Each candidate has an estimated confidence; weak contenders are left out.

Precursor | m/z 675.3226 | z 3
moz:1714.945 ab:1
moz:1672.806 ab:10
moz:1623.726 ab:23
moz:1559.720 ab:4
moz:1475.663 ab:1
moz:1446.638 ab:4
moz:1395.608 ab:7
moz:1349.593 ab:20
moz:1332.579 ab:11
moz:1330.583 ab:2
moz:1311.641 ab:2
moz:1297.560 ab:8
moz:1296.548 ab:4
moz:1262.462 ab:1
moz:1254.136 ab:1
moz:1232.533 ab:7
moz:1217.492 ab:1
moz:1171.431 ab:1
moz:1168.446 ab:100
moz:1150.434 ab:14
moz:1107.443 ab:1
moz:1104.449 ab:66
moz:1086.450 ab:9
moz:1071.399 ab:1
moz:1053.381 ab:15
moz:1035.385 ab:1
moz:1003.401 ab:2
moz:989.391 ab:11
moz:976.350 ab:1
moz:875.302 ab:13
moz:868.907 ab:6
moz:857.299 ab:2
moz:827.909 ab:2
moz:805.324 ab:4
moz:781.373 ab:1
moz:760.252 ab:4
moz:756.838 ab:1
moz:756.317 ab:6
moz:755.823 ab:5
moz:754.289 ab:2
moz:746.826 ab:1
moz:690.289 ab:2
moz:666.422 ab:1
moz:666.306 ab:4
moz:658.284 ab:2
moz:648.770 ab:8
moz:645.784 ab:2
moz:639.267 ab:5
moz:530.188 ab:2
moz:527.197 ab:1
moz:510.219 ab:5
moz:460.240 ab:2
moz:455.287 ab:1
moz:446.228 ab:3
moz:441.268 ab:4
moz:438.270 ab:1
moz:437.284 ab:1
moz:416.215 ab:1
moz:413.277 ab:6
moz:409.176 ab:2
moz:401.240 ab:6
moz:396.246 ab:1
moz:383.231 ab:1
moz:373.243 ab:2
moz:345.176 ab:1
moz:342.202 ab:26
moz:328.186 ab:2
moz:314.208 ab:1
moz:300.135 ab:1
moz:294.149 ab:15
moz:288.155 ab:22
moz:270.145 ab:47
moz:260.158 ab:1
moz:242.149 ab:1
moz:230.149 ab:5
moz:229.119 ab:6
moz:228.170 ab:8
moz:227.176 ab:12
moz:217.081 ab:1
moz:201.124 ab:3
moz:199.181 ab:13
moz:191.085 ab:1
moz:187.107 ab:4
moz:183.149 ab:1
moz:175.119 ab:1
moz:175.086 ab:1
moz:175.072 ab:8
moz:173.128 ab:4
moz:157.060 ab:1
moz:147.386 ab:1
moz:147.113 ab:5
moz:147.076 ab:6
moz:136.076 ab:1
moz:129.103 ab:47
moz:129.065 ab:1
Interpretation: SSIILDVKPW[+15.9949]DDETDM[+15.9949]K
Confidence in the match: very low, 35%
Close rivals: SSILLDVKPW[+15.9949]DDETDM[+15.9949]K - very low, 35%; anything else - very low, 30%
Measured neutral mass: 2022.946 Da
Fragment ions under the best match:
| m/z | ion |
|---|---|
| 1168.446 | y9 |
| 1104.449 | y9-CH4SO |
| 270.145 | b3-H2O |
| 129.103 | y1-H2O |
| 342.202 | int ILD |
| 1623.726 | y13 |
| 288.155 | b3 |
| 294.149 | y2 |
| 1053.381 | y8-H2O |
| 1150.434 | y9-H2O |
| 199.181 | int II-CO |
| 227.176 | int II |
| 1672.806 | y14-CH4SO |
| 175.072 | b2 |
| 228.170 | int VK |
| 648.770 | y10++ |
| 1395.608 | y11 |
| 401.240 | b4 |
| 229.119 | int LD |
| 147.076 | a2 |
| 868.907 | y14++ |
| 147.113 | y1 |
| 639.267 | y5 |
| 755.823 | y12++ |
| 510.219 | y4 |
| 230.149 | y2-CH4SO |
| 1446.638 | y12-CH4SO |
| 441.268 | int ILDV |
| 1559.720 | y13-CH4SO |
| 1296.548 | y10 |
| 805.324 | y7-CH4SO |
| 173.128 | int SI-CO |
| 446.228 | y4-CH4SO |
| 201.124 | int SI |
| 328.186 | int LDV |
| 754.289 | y6 |
| 373.243 | a4 |
| 530.188 | int PW[+15.9949]DD |
| 409.176 | y3 |
| 1071.399 | y8 |
| 455.287 | int IILD |
| 157.060 | b2-H2O |
| 383.231 | b4-H2O |
| 314.208 | int SII |
| 746.826 | y12-H2O++ |
| 345.176 | y3-CH4SO |
| 217.081 | int TD |
| 300.135 | int PW[+15.9949] |
| 260.158 | a3 |
| 527.197 | y8-H2O++ |

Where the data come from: Species listed for the study: Spodoptera frugiperda and Trichoplusia ni. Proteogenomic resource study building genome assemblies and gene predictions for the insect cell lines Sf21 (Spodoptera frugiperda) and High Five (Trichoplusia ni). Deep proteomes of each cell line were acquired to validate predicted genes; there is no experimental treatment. Recorded for this sample: strain: High Five; material: cells; extract: tryptic peptides, high pH reversed-phase prefractionated; method: MaxQuant Andromeda peak list, HCD FTMS. The enzyme used for digestion was trypsin. Fragment peaks have been charge-reduced to 1+ wherever their charge could be determined.